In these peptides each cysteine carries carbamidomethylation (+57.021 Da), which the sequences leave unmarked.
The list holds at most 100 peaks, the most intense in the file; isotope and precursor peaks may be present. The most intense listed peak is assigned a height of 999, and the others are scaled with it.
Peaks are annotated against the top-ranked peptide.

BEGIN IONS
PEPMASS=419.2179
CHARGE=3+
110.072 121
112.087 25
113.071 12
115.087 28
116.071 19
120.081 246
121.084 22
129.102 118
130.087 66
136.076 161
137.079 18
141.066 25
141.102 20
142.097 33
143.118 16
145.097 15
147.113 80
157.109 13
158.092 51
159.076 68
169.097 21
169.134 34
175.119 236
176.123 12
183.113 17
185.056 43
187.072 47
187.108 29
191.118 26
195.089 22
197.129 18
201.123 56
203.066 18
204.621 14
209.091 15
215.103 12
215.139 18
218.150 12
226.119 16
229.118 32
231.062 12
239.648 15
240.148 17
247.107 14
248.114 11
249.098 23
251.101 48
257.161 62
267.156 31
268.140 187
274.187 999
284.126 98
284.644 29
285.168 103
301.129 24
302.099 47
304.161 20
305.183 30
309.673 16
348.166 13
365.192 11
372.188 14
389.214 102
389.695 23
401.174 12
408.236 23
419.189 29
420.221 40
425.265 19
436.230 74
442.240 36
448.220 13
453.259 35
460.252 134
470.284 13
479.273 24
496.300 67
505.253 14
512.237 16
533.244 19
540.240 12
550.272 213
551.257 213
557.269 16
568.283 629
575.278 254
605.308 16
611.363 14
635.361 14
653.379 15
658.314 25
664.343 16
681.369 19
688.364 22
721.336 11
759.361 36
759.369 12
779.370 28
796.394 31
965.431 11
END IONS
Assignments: 175.119 = y1, 274.187 = y2, 389.214 = y3, 460.252 = y4, 575.278 = y5, 688.364 = y6, 285.168 = b2, 453.259 = b4, 568.283 = b5, 284.644 = b5^2+, 681.369 = b6, 796.394 = b7, 157.109 = y1-18, 158.092 = y1-17, 257.161 = y2-17, 372.188 = y3-17, 442.240 = y4-18, 557.269 = y5-18, 267.156 = b2-18, 268.140 = b2-17, 365.192 = b3-17, 436.230 = b4-17, 550.272 = b5-18, 551.257 = b5-17, 664.343 = b6-17, 779.370 = b7-17, 389.695 = b7-18^2+, 965.431 = b9-17, 425.265 = a4, 141.102 = int PA-28, 159.076 = int AD-28, 169.097 = int PA, 187.072 = int AD, 187.108 = int DV-28, 201.123 = int DI-28, 215.103 = int DV, 229.118 = int DI, 284.126 = int PAD, 302.099 = int DAD, 512.237 = int PADID, 112.087 = R-17 immonium, 176.123 = y1 isotope
Candidates, best first:
1. QRPADIDADVR - almost certain
Mods: none; Molecular formula: C51H86N18O19; Precursor mass error: +0.2 ppm; Explained intensity: 68%; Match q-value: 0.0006; Measured neutral mass: 1254.632 Da

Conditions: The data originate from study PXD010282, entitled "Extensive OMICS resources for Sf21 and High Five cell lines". The study covers Spodoptera frugiperda and Trichoplusia ni. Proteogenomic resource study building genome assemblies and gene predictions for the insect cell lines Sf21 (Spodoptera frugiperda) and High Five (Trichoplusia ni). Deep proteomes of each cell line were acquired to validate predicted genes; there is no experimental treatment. Experimental condition: strain: Sf21; material: cells; extract: tryptic peptides, high pH reversed-phase prefractionated; method: MaxQuant Andromeda peak list, HCD FTMS. Proteins were proteolysed with trypsin. Processing: isotope clusters collapsed and converted to charge 1; other peaks left as measured.